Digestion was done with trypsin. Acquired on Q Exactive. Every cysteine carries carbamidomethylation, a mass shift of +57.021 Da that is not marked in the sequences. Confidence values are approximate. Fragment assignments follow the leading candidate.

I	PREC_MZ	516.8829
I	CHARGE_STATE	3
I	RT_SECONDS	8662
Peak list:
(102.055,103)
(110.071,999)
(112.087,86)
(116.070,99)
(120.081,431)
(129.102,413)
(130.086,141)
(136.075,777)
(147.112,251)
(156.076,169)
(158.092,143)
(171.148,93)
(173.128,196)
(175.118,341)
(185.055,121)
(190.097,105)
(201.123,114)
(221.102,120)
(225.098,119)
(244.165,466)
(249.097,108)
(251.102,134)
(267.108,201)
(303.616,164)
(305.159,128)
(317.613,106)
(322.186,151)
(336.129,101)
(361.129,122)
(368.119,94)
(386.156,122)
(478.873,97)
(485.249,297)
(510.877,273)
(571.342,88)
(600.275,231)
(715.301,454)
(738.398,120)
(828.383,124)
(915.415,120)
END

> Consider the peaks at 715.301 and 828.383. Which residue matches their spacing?
gap=113.082; residue=leucine or isoleucine (L/I); residue mass=113.084

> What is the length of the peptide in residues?
12 residues in total.

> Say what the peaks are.
175.118,y1
322.186,y2
485.249,y3
600.275,y4
715.301,y5
828.383,y6
915.415,y7
368.119,b3
317.613,b5++
361.129,b6++
158.092,y1-NH3
305.159,y2-NH3
510.877,precursor-H2O+++
173.128,SL-CO internal
201.123,SL internal
225.098,HS internal
249.097,HE-H2O internal
267.108,HE internal
102.055,imm(E)
110.071,imm(H)
112.087,imm(R-NH3)
120.081,imm(F)
136.075,imm(Y)

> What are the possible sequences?
* DN[Deamidated]HEHSLDDYFR, 95%

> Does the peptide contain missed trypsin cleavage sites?
None present.

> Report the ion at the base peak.
The peak at m/z 110.071 is assigned to imm(H), which represents the immonium ion of histidine.

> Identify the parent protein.
Polyprotein allergen nematode domain-containing protein (Bma-npa-1, A0A4E9FPK7), residues 616 to 627 (not unique: other genes encoding it, 2).